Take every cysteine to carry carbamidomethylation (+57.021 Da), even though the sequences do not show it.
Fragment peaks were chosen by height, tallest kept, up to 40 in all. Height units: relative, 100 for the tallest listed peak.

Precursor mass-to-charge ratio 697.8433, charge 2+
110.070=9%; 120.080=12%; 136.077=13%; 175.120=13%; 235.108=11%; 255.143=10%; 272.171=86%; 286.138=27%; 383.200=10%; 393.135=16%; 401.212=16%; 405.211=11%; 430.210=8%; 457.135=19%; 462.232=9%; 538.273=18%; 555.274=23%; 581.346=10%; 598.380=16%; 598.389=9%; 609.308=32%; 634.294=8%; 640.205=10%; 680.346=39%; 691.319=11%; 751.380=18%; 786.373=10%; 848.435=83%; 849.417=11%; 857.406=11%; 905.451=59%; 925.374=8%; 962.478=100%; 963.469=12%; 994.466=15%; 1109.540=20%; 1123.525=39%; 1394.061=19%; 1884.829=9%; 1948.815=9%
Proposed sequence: LGDFGGPAAAHEPR, 0.99
Mods: none | Precursor error: -1.3 ppm | Explained intensity: 75% | Bonds covered: 11 of 13 | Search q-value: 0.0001 | Precursor neutral mass: 1393.672 Da | Order taken from the database: L1-D3
Fragment assignments: [(175.120, "y1+"), (272.171, "y2+"), (401.212, "y3+"), (538.273, "y4+"), (609.308, "y5+"), (680.346, "y6+"), (751.380, "y7+"), (848.435, "y8+"), (905.451, "y9+"), (962.478, "y10+"), (1109.540, "y11+"), (555.274, "y11++"), (286.138, "b3+"), (786.373, "b9+"), (857.406, "b10+"), (994.466, "b11+"), (1123.525, "b12+"), (255.143, "y2-NH3+"), (383.200, "y3-H2O+"), (110.070, "immonium H"), (120.080, "immonium F")]

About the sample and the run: Sample details: organism: Hordeum vulgare; strain: Golden Promise; material: embryo; extract: phosphopeptide enrichment (HAMMOC, titania). The digestion used trypsin. Which instrument? TripleTOF 5600.